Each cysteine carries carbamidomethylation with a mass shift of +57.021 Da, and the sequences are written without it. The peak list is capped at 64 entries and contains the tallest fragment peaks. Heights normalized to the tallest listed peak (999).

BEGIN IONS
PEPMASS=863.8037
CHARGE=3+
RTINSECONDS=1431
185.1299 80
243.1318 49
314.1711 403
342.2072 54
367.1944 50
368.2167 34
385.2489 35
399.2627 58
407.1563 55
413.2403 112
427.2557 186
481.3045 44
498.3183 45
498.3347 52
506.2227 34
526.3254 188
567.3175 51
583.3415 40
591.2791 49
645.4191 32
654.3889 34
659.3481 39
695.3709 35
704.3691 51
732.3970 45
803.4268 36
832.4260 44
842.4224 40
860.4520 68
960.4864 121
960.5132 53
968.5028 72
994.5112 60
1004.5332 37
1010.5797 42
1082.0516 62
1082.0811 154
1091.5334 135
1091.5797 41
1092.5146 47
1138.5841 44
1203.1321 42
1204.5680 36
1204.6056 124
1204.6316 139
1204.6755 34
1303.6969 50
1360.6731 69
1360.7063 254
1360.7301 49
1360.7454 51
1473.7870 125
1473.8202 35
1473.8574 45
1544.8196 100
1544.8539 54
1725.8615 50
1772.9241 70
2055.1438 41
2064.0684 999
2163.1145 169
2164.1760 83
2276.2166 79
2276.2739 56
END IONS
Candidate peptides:
  LAELVGAYDLALGVIMGAHQSIGYK - 0.99
Mods: none
Molecular formula: C118H189N29O34S
Precursor mass error: +8.5 ppm
Matched intensity: 68%
Protein: Very long-chain specific acyl-CoA dehydrogenase, mitochondrial (A0A0K0DXU5)
Organism: Strongyloides stercoralis
Order taken from the database: L1-A2, D9-L10, G17-A18, S21-I22, G23-K25
Ion assignments: y3+ = 367.19; y5+ = 567.32; y6+ = 695.37; y7+ = 832.43; y9+ = 960.49; y10+ = 1091.53; y11+ = 1204.61; y12+ = 1303.70; y13+ = 1360.71; y14+ = 1473.79; y15+ = 1544.82; y17+ = 1772.92; y18++ = 968.50; y20+ = 2064.07; y21+ = 2163.11; y21++ = 1082.08; y22+ = 2276.22; y23++ = 1203.13; b2+ = 185.13; b3+ = 314.17; b4+ = 427.26; b5+ = 526.33; b6+ = 583.34; b7+ = 654.39; a4+ = 399.26; int EL = 243.13; int GAYD = 407.16; int AELV = 413.24

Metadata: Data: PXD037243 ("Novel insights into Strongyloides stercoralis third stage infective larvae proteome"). Species sampled: Strongyloides stercoralis. The study characterises the proteome of Strongyloides stercoralis infective third-stage larvae (iL3) cultured from the stool of an infected person. Identified proteins were annotated by GO and InterPro terms and screened for low homology and predicted B-cell epitopes to propose serodiagnostic candidates. There is no comparison between conditions. Conditions of this sample: material: infective third-stage larvae (iL3); time: 3 days agar plate culture; extract: RapiGest SF in TEAB lysate, tryptic digest. Proteolysis: trypsin. Data acquired on TripleTOF 5600.